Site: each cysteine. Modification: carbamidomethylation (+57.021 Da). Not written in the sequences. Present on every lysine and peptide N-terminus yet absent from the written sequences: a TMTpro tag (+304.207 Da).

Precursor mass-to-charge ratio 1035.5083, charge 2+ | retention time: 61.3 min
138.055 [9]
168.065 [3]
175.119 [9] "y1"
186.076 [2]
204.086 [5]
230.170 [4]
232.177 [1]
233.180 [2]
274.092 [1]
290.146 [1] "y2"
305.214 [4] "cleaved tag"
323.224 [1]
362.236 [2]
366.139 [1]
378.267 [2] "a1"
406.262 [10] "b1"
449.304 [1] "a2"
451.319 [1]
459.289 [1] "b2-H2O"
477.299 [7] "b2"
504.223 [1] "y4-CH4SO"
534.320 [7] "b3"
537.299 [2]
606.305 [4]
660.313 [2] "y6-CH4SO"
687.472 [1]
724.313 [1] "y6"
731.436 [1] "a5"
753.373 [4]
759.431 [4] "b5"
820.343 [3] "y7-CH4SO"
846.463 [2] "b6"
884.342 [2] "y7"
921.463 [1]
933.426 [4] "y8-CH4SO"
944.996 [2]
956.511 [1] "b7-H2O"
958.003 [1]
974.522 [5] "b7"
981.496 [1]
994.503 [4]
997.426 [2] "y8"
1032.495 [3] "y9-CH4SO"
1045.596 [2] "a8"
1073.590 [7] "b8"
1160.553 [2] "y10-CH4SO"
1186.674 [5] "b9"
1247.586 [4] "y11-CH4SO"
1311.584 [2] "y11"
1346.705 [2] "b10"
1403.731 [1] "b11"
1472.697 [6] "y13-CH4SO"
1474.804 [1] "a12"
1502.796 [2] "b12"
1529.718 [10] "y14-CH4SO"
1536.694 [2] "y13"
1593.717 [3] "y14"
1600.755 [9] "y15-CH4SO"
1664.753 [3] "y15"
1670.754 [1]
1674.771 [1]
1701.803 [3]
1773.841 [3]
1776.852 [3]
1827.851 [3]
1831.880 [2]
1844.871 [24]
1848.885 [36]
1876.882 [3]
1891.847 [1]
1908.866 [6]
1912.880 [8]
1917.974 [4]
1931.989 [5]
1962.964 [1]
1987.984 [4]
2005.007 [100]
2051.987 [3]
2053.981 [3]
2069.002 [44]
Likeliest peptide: TAGPQSQVLCGVMM[Oxidation]DR
Certainty: low
Close rivals: TAGPQSQVLCGVM[Oxidation]MDR [very low]
From protein: Alpha-adducin (Add1, Q63028)

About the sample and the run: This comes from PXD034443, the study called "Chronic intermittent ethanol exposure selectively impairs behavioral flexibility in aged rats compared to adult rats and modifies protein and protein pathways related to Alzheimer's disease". Sample: Rattus norvegicus. Conditions of this sample: material: hippocampus; time: aged (70 weeks old at start); tmt mix: ethanol gavage and water gavage rats; fraction: 23. For digestion, trypsin was used. Tandem mass spectra were obtained on Q Exactive HF.